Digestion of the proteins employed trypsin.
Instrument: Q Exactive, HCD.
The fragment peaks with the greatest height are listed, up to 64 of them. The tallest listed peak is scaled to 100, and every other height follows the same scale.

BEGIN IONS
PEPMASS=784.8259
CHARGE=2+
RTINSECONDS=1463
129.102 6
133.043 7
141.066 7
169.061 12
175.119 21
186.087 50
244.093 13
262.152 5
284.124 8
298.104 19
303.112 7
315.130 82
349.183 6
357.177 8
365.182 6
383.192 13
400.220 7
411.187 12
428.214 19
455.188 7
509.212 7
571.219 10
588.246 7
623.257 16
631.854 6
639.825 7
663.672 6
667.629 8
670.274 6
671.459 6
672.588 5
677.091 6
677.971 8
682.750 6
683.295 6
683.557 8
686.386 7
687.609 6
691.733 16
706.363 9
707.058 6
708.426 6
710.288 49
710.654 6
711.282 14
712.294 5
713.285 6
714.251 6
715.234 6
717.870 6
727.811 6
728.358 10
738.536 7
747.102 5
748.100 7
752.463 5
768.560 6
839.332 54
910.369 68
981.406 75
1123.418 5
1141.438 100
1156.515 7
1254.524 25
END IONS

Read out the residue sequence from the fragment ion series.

Precursor m/z 784.8259 at 2+ works out to 1567.637 Da neutral mass.

y ladder, read from the C-terminal end, beginning with water plus a proton (19.018):
y1 175.119: +156.101 = R
y2 262.152: +87.033 = S
y3 349.183: +87.031 = S
y4 509.212: +160.029 = C(+57.02)
y5 623.257: +114.045 = N
y6 710.288: +87.031 = S
y7 839.332: +129.044 = E
y8 910.369: +71.037 = A
y9 981.406: +71.037 = A
y10 1141.438: +160.032 = C(+57.02)
y11 1254.524: +113.086 = L/I
Beyond the last y ion, up to the whole peptide (MH+): 314.12 = a gap, perhaps Q + W

The b-ion series, read from the N-terminus, with a start of 1.007 (one proton):
b2 186.087: +185.080 = a gap, perhaps A + N, or G + Q
b3 315.130: +129.043 = E
b4 428.214: +113.084 = L/I
b5 588.246: +160.032 = C(+57.02)

What the steps support is [185.080]ELC[Carbamidomethyl]AAESNC[Carbamidomethyl]SSR; they leave the rest open. L stands for leucine or isoleucine, which have the same mass.

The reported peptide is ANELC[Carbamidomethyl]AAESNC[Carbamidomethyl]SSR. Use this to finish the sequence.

185.080 Da is AN, whose residues add up to 185.080.
Whole peptide: calculated 1567.636 Da, measured 1567.637.

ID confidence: near certain, 99%
Peak labels: imm C(cam) (133.043), b2-17 (169.061), y1 (175.119), b2 (186.087), int(NE) (244.093), y2 (262.152), b3-17 (298.104), int(C[Carbamidomethyl]AA) (303.112), b3 (315.130), y3 (349.183), int(NEL) (357.177), a4 (400.220), b4-17 (411.187), b4 (428.214), y4 (509.212), y10^2 (571.219), b5 (588.246), y5 (623.257), y6 (710.288), y7 (839.332), y8 (910.369), y9 (981.406), y10-18 (1123.418), y10 (1141.438), y11 (1254.524)